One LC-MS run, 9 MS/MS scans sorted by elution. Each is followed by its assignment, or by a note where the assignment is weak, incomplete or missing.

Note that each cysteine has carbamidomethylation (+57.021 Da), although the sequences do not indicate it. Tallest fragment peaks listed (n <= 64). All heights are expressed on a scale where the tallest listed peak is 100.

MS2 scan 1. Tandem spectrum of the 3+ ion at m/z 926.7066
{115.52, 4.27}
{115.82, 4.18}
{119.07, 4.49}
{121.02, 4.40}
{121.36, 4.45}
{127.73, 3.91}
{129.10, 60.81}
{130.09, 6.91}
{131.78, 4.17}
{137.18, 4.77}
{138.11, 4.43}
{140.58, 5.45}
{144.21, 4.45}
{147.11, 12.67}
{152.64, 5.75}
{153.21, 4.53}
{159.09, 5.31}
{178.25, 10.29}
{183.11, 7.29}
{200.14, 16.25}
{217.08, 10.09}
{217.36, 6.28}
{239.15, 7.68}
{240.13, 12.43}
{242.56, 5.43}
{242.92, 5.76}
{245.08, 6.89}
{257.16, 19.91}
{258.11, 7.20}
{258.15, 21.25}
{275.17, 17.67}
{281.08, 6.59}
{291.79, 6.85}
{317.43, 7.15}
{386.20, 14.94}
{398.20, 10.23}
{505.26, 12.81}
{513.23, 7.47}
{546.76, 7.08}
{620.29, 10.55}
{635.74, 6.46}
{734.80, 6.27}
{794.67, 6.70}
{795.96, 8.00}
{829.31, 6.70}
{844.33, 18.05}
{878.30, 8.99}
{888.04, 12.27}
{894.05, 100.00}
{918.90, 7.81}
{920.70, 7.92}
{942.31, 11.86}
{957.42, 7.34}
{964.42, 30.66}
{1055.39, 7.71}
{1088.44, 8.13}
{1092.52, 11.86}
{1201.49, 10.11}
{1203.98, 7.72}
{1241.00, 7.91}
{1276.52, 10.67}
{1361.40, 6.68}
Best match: KAS[Phospho]EDESDLEDEEEKSQEDTEQK
Conf.: fairly confident
Lower-ranked matches: KASEDES[Phospho]DLEDEEEKSQEDTEQK (doubtful)
The site of the modification is ambiguous.
Intensity explained: 71%
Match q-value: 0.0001
Protein match: DNA replication licensing factor MCM3 (Mcm3, P25206)
Residues: 666-688
Precursor neutral mass: 2777.098 Da
Order not shown by the fragments: K1-A2, S3-D8, E10-E14, S16-E18, T20-E21
Annotation (first sequence):
129.10 y1-H2O
130.09 y1-NH3
147.11 y1
183.11 b2-NH3
200.14 b2
217.08 int(ES)
245.08 int(ED)
257.16 y2-H2O
258.11 int(QE)
258.15 y2-NH3
275.17 y2
386.20 y3-H2O
398.20 b4-H3PO4
505.26 y4
513.23 b5-H3PO4
546.76 y9^2
620.29 y5
844.33 b8-H3PO4
894.05 parent-H3PO4^3
918.90 y15^2
920.70 parent-H2O^3
942.31 b8
957.42 b9-H3PO4
964.42 y8
1055.39 b9
1088.44 b19-H3PO4^2
1092.52 y9
1201.49 b11-H3PO4
1241.00 y21-H3PO4^2
1276.52 y22-H3PO4^2

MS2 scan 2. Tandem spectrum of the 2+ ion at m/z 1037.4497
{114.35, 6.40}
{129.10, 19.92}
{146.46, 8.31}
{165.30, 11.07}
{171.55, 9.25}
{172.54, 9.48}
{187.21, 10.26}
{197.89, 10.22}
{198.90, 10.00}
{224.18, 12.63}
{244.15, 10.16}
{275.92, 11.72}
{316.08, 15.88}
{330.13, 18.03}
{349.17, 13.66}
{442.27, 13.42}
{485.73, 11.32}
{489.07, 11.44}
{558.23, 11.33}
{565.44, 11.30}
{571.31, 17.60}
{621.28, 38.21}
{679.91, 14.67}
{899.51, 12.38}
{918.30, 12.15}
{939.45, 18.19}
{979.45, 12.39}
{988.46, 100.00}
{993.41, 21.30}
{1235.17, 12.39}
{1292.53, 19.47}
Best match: KLEEALS[Phospho]TEGAEDTGNSDK
Conf.: tentative
Lower-ranked matches: KLEEALST[Phospho]EGAEDTGNSDK (doubtful)
The site of the modification is ambiguous.
Protein match: Protein phosphatase 1G (Ppm1g, Q61074)
Residues: 518-536
Precursor neutral mass: 2072.885 Da
Annotation (first sequence):
129.10 y1-H2O
224.18 b2-H2O
330.13 int(EEA)
349.17 y3
571.31 b5
621.28 y6
988.46 parent-H3PO4^2
993.41 y10
1292.53 y13-H3PO4

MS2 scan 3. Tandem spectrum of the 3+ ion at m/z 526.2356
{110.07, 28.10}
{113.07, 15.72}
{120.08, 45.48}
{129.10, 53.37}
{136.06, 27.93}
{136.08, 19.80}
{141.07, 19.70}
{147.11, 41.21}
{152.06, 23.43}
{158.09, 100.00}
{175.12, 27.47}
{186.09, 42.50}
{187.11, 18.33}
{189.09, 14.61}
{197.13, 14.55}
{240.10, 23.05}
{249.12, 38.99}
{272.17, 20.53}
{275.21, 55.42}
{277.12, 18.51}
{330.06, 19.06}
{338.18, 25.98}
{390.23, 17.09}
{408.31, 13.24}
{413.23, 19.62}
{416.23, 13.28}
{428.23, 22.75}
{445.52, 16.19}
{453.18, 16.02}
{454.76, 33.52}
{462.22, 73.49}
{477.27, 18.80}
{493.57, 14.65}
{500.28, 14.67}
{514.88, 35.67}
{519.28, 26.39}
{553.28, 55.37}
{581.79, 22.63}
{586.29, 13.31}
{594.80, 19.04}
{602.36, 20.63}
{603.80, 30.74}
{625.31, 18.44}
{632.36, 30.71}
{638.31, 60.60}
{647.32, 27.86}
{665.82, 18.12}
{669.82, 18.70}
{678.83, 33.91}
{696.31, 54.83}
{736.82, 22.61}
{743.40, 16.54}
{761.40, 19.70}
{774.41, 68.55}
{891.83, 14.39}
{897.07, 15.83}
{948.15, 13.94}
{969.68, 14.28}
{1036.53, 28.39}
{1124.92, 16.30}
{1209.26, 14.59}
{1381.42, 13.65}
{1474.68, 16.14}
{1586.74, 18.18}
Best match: NASTS[Phospho]FQELEDKK
Conf.: fairly confident
Intensity explained: 38%
Protein match: DnaJ homolog subfamily C member 2 (Dnajc2, P54103)
Residues: 45-57
Precursor neutral mass: 1575.685 Da
Order not shown by the fragments: N1-A2, S3-S5, F6-Q7
Annotation:
120.08 Imm-F
129.10 y1-H2O
147.11 y1
158.09 a2
186.09 b2
187.11 y3-NH3^2
275.21 y2
390.23 y3
519.28 y4
553.28 y9-H3PO4^2
603.80 y10-H3PO4^2
632.36 y5
647.32 y11-H3PO4^2
696.31 y11^2
743.40 y6-H2O
761.40 y6
1036.53 y8

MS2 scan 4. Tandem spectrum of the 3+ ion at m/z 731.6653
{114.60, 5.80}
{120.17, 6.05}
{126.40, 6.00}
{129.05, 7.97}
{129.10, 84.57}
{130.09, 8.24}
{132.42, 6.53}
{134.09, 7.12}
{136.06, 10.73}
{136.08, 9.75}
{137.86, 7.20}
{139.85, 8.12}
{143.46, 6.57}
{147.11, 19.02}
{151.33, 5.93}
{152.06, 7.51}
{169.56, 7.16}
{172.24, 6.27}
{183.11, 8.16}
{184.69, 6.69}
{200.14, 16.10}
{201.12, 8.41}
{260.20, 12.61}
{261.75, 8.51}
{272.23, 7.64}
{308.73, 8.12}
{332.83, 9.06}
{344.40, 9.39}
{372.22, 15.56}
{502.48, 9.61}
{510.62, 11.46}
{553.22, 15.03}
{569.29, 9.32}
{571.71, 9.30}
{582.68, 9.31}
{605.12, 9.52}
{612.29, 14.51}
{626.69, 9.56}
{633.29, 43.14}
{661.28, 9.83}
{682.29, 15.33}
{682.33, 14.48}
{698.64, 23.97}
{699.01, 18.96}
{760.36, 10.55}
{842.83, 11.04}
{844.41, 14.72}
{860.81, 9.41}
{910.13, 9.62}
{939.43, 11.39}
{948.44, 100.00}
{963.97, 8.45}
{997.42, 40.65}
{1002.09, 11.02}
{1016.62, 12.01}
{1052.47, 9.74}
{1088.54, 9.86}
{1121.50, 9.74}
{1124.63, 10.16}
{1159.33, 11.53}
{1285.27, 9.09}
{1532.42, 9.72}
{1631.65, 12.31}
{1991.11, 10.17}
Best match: AKPVRDEYEYVS[Phospho]DDGELK
Conf.: fairly confident
Intensity explained: 43%
Protein match: Lysine-specific demethylase PHF2 (Phf2, Q9WTU0)
Residues: 666-683
Precursor neutral mass: 2191.974 Da
Order not shown by the fragments: A1-K2, P3-E9, Y10-E16
Annotation:
129.10 y1-H2O
130.09 y1-NH3
136.08 Imm-Y
147.11 y1
183.11 b2-NH3
200.14 b2
260.20 y2
553.22 y9^2
699.01 parent-H3PO4^3
760.36 int(PVRDEY)
844.41 y8-H3PO4
948.44 y16-H3PO4^2
997.42 y16^2
1052.47 y17-H2O^2
1088.54 b9

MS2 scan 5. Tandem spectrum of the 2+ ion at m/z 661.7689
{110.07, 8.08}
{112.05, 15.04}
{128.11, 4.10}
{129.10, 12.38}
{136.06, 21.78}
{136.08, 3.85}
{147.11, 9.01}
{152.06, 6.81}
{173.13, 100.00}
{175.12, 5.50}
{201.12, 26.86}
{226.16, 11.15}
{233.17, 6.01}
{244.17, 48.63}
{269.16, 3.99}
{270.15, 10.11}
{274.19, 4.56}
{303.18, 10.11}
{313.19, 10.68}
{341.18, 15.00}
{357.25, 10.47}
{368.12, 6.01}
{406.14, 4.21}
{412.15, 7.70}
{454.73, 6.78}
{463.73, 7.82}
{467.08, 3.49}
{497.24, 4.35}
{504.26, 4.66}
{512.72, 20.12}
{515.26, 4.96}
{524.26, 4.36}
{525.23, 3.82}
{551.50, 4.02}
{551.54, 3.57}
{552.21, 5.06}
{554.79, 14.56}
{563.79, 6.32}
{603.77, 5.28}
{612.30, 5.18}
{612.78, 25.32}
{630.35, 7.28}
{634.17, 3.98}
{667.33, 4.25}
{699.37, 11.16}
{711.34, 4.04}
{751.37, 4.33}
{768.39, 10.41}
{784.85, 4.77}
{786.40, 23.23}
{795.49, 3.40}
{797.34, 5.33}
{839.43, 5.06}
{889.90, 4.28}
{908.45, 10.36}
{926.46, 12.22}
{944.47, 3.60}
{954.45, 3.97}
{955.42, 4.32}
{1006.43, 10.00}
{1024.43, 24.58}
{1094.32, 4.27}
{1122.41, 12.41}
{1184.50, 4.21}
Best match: TVS[Phospho]ASS[Phospho]TGDLPK
Conf.: fairly confident
Intensity explained: 57%
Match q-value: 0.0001
Protein match: SRSF protein kinase 2 (Srpk2, O54781)
Residues: 485-496
Precursor neutral mass: 1321.523 Da
Order not shown by the fragments: T1-V2, A4-S5, T7-D9
Annotation:
129.10 y1-H2O
147.11 y1
173.13 a2
201.12 b2
226.16 y2-H2O
244.17 y2
270.15 b3-H3PO4
341.18 b4-H3PO4
357.25 y3
368.12 b3
512.72 y10-H3PO4^2
612.78 parent-H3PO4^2
630.35 y6
699.37 y7-H3PO4
786.40 y8-H3PO4
797.34 y7
955.42 y9
1024.43 y10-H3PO4
1122.41 y10

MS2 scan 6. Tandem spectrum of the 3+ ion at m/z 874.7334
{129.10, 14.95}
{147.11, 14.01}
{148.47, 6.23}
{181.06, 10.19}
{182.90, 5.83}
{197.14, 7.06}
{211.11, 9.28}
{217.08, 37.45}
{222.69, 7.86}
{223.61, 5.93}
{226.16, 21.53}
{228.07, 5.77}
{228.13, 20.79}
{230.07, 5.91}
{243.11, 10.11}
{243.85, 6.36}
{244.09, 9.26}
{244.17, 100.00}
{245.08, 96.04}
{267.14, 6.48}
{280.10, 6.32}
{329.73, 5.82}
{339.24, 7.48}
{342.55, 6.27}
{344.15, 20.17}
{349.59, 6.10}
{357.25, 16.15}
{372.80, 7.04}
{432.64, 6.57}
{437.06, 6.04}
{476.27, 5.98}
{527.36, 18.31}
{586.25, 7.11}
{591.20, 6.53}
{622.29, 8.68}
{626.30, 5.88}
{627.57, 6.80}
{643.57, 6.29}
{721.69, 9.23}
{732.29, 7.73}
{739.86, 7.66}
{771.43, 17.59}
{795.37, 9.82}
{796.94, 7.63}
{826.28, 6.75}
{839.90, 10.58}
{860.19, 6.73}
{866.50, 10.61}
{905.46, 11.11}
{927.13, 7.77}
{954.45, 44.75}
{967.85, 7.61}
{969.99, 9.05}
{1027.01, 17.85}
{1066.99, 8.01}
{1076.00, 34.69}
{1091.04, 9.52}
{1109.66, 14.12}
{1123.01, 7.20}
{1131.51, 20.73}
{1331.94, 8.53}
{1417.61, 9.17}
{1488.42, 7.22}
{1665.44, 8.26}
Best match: DEVQNEGTAAESDS[Phospho]PLKEDGLLPK
Conf.: leaning
Lower-ranked matches: DEVQNEGTAAES[Phospho]DSPLKEDGLLPK (doubtful)
The site of the modification is ambiguous.
Protein match: Cell cycle and apoptosis regulator protein 2 (Ccar2, Q8VDP4)
Residues: 599-622
Precursor neutral mass: 2621.178 Da
Annotation (first sequence):
129.10 y1-H2O
147.11 y1
217.08 a2
226.16 y2-H2O
228.13 int(VQ)
243.11 int(QN)
244.09 int(NE)
244.17 y2
245.08 b2
339.24 y3-H2O
344.15 b3
357.25 y3
527.36 y5
586.25 b5
739.86 y13^2
771.43 y7
795.37 y14-H2O^2
839.90 y15^2
905.46 y18-H3PO4^2
954.45 y18^2
969.99 y19-H3PO4^2
1027.01 y20-H3PO4^2
1066.99 y20-H2O^2
1076.00 y20^2
1091.04 y21-H3PO4^2
1109.66 y10
1131.51 y21-NH3^2

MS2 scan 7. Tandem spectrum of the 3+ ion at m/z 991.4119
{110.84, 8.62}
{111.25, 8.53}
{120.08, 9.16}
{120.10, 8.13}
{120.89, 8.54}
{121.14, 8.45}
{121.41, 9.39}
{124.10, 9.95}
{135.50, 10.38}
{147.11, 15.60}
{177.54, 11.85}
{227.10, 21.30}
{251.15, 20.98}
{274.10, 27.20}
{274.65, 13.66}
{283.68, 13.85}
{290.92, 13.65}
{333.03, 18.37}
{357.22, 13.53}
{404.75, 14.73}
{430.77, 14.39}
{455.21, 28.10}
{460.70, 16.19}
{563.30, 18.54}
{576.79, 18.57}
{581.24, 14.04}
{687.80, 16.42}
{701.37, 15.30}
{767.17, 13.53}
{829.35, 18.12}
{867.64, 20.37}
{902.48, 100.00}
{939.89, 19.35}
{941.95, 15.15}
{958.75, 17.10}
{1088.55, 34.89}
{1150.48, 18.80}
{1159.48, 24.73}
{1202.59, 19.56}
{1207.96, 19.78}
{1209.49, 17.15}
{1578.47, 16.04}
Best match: LHGGFDSDCS[Phospho]EDGEALNGEPELDLTSK
Conf.: fairly confident
Lower-ranked matches: LHGGFDS[Phospho]DCSEDGEALNGEPELDLTSK (doubtful)
The site of the modification is ambiguous.
Intensity explained: 37%
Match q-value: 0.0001
Protein match: GTP-binding protein 1 (Gtpbp1, O08582)
Residues: 38-64
Precursor neutral mass: 2971.214 Da
Order not shown by the fragments: L1-H2, G3-D8, C9-L16, G18-E19, P20-L22, D23-S26
Annotation (first sequence):
120.08 Imm-F
147.11 y1
251.15 b2
455.21 int(PELD)
563.30 y5
829.35 b8
902.48 y8
958.75 parent-H3PO4^3
1088.55 y10
1202.59 y11

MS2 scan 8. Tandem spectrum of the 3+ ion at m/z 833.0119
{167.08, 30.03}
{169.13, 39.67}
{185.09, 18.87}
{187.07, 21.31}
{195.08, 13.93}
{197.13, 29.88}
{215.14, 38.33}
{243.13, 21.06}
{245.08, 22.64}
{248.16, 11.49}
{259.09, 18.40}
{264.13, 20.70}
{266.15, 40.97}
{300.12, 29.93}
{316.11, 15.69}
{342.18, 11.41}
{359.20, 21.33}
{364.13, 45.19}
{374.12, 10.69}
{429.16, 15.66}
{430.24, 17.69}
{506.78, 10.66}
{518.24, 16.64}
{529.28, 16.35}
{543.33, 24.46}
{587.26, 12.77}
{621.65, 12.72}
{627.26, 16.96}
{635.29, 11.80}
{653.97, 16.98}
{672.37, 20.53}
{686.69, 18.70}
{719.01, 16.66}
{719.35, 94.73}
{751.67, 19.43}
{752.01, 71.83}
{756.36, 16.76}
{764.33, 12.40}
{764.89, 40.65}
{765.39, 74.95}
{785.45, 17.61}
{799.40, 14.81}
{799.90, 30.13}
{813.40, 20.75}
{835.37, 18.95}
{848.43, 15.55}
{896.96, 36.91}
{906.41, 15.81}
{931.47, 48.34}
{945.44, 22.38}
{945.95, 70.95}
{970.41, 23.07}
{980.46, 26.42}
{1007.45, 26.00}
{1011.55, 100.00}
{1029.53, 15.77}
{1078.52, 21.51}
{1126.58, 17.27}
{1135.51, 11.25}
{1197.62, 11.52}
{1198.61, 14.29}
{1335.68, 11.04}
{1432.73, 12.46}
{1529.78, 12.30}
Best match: [Acetyl]-AADEEPDS[Phospho]PSGALQTAAEEEETK
Conf.: leaning
Lower-ranked matches: [Acetyl]-AADEEPDSPS[Phospho]GALQTAAEEEETK (doubtful)
The site of the modification is ambiguous.
Protein match: Probable ATP-dependent RNA helicase DDX47 (Ddx47, Q9CWX9)
Residues: 2-24
Precursor neutral mass: 2496.014 Da
Annotation (first sequence):
167.08 b2-H2O
185.09 b2
248.16 y2
300.12 b3
429.16 b4
635.29 y5
764.33 y6
835.37 y7
906.41 y8
970.41 y18^2
1007.45 y9
1135.51 y10

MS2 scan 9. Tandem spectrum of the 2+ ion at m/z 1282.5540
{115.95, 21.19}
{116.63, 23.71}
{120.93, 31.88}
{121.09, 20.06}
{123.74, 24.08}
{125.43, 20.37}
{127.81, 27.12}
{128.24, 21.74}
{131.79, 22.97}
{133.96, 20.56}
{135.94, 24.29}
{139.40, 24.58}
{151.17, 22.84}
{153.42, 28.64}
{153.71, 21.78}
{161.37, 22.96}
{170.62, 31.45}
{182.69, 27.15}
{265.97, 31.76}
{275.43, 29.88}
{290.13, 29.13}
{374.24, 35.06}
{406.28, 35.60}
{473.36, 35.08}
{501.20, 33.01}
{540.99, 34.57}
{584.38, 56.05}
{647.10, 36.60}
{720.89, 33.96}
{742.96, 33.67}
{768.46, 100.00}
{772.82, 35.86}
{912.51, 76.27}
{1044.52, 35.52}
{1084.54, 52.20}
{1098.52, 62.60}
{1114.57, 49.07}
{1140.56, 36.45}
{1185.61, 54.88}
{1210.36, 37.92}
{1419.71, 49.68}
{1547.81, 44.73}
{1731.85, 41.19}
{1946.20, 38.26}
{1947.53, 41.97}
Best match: NSS[Phospho]PSIS[Phospho]PNTSFASDGSPSPLGGIK
Conf.: tentative
Lower-ranked matches: NSS[Phospho]PS[Phospho]ISPNTSFASDGSPSPLGGIK (doubtful); NS[Phospho]SPSIS[Phospho]PNTSFASDGSPSPLGGIK (doubtful); NS[Phospho]S[Phospho]PSISPNTSFASDGSPSPLGGIK (doubtful)
The site of the modification is ambiguous.
Precursor neutral mass: 2563.093 Da
Annotation (first sequence):
374.24 y4
584.38 y6
768.46 y8
912.51 y10
1098.52 y22^2
1114.57 y12
1185.61 y13
1419.71 y15
1731.85 y18

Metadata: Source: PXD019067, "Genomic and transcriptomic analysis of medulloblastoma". Sampled organism(s): Mus musculus. The study asks how loss of the nuclear-envelope phosphatase CTDNEP1 drives MYC-amplified medulloblastoma. Label-free phosphoproteomics compared primary cerebellar neural progenitor cells from Ctdnep1 conditional knockout mice with control mice to find candidate CTDNEP1 substrates. Experimental condition: material: cerebellar neural progenitor cells (primary culture); extract: phosphopeptides. The proteins had been digested by trypsin. The instrument used was LTQ Orbitrap Elite.